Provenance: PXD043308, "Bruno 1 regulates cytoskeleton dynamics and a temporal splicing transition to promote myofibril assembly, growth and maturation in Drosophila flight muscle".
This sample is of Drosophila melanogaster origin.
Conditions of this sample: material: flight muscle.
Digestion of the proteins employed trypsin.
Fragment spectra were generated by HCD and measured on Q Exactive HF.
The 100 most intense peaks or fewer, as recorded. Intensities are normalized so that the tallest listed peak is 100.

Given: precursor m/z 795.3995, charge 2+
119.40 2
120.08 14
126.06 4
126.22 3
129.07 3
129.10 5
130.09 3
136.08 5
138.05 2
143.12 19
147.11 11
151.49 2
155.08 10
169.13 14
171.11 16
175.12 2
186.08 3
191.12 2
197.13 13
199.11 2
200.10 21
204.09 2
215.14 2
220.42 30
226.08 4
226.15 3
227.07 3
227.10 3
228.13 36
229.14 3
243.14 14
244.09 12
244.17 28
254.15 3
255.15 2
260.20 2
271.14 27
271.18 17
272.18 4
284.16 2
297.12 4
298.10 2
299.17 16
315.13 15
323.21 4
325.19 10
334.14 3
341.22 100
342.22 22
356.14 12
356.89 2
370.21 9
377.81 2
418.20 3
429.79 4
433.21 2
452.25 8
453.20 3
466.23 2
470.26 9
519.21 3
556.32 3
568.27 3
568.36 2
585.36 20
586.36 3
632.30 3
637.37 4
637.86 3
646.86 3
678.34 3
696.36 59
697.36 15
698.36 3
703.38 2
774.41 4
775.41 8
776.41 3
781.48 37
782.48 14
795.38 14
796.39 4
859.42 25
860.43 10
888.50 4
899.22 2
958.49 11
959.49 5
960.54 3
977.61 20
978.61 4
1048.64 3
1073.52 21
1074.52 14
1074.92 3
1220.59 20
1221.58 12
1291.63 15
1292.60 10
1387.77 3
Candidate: VAGAAFDVYPEEPPK
Chance of being right: 99%
Modifications: none
Molecular formula: C74H108N16O23
Mass error: +4.5 ppm
Intensity explained: 59%
Bond coverage: 12 of 14
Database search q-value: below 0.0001
Source protein: GH03305p (Phgdh, Q9VKI8)
Location: 254-268
Protein's organism: Drosophila melanogaster
Residues the ladder does not order: V1-A2, P10-E11
Fragment ions:
mz,ion
341.22,y3
696.36,y6
228.13,b3
244.17,y2
271.14,int. AGAA
859.42,y7
200.10,int. AGA
1073.52,y9
1220.59,y10
143.12,a2
271.18,a4
299.17,b4
171.11,b2
1291.63,y11
697.36,y6 isotope
120.08,immonium F
1074.52,y9 isotope
356.14,int. PEE
958.49,y8
147.11,y1
860.43,y7 isotope
370.21,b5
470.26,y4
452.25,y4-H2O
136.08,immonium Y
959.49,y8 isotope
129.10,y1-H2O
323.21,y3-H2O
229.14,b3 isotope
226.15,y2-H2O
334.14,int. AFD
519.21,int. YPEE
453.20,int. PEEP
227.10,int. PE
129.07,int. AG
678.34,y6-H2O
632.30,b7
698.36,y6 2nd isotope
130.09,y1-NH3
199.11,int. PE-CO